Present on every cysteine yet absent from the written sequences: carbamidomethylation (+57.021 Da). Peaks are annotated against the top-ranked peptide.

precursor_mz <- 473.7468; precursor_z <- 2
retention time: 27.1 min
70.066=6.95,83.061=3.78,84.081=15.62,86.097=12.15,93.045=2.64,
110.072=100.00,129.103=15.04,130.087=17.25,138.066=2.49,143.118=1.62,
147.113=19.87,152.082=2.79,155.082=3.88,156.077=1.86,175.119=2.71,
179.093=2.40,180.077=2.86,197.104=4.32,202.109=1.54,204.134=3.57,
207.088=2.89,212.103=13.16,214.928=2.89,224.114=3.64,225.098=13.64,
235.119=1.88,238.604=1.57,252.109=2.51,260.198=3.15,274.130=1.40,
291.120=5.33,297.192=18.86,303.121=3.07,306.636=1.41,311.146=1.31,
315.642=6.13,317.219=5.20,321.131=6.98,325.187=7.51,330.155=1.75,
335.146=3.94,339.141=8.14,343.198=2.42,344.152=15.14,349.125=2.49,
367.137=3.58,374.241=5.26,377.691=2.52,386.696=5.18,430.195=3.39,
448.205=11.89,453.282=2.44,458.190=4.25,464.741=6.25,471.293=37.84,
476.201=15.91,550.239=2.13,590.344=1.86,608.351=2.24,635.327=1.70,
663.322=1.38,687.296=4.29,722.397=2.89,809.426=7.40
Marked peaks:
| m/z | ion |
|---|---|
| 147.11 | y1 |
| 260.20 | y2 |
| 317.22 | y3 |
| 374.24 | y4 |
| 471.29 | y5 |
| 608.35 | y6 |
| 722.40 | y7 |
| 809.43 | y8 |
| 225.10 | b2 |
| 339.14 | b3 |
| 476.20 | b4 |
| 238.60 | b4++ |
| 315.64 | b6++ |
| 687.30 | b7 |
| 344.15 | b7++ |
| 129.10 | y1-H2O |
| 130.09 | y1-NH3 |
| 207.09 | b2-H2O |
| 321.13 | b3-H2O |
| 458.19 | b4-H2O |
| 306.64 | b6-H2O++ |
| 335.15 | b7-H2O++ |
| 197.10 | a2 |
| 311.15 | a3 |
| 448.21 | a4 |
| 464.74 | precursor-H2O++ |
| 155.08 | internal-PG |
| 212.10 | internal-PGG |
| 224.11 | internal-NH-CO |
| 235.12 | internal-HP |
| 252.11 | internal-NH |
| 325.19 | internal-PGGI |
| 70.07 | immonium P |
| 84.08 | immonium K-NH3 |
| 86.10 | immonium L/I |
| 110.07 | immonium H |
Call: HSNHPGGIK 99%
PTMs: none
Elemental formula: C40H63N15O12
Calculated monoisotopic mass: 945.4781 Da
Backbone bonds with an ion: 8 of 8
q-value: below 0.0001
From protein: Large ribosomal subunit protein uL13 (rplM, Q99S51)
Taxon: Staphylococcus aureus
Precursor neutral mass: 945.479 Da
Order not fixed by the main ion series: none

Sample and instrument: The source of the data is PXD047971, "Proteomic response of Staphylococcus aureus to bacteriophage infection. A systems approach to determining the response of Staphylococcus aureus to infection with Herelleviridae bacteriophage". Sample species: Staphylococcus aureus. The study asks how a phage-resistant clinical Staphylococcus aureus strain of sequence type 239 responds to infection with a Herelleviridae phage. Exponential cultures were either infected with phage vB_SauM-515A1 at MOI 10 or left uninfected for 30 min, in three biological replicates, and analysed by proteomics alongside transcriptomics. Sample details: strain: SA191REV (sequence type 239); material: cells; medium: LB. Protease: trypsin. Data were collected on Q Exactive HF.